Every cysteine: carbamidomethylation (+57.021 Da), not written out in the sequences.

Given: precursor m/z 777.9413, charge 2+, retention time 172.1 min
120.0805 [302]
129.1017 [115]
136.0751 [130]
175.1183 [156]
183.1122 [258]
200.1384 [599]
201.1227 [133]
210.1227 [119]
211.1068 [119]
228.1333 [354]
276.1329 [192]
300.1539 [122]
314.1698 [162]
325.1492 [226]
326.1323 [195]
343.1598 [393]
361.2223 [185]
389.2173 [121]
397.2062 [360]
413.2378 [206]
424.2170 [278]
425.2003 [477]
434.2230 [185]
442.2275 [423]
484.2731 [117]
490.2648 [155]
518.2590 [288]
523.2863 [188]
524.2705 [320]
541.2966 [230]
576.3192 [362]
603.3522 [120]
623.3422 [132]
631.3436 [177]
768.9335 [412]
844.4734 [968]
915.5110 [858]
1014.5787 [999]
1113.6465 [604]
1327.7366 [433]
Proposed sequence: NVEVVVAPSLLTEGK (90%)
Formula: C69H119N17O23
Calculated mass: 1553.8665 Da
Mass error: +1.0 ppm
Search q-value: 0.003
Termini: one end was not made by the enzyme
Residues whose order the peaks leave open: N1-E3, P8-L11, T12-K15
Identified fragments: y1-H2O 129.1017 | internal SL-H2O 183.1122 | internal SL 201.1227 | b3-H2O 325.1492 | b3-NH3 326.1323 | b3 343.1598 | b4-H2O 424.2170 | b4-NH3 425.2003 | y4 434.2230 | b4 442.2275 | b5-H2O 523.2863 | b5-NH3 524.2705 | b5 541.2966 | b6-NH3 623.3422 | precursor-H2O^2+ 768.9335 | y8 844.4734 | y9 915.5110 | y10 1014.5787 | y11 1113.6465

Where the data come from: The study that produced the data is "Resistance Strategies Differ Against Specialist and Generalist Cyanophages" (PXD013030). Sample conditions: organism: Synechococcus; treatment: cyanophage infection. The digesting enzyme was trypsin. MS instrument: Q Exactive | fragmentation: HCD.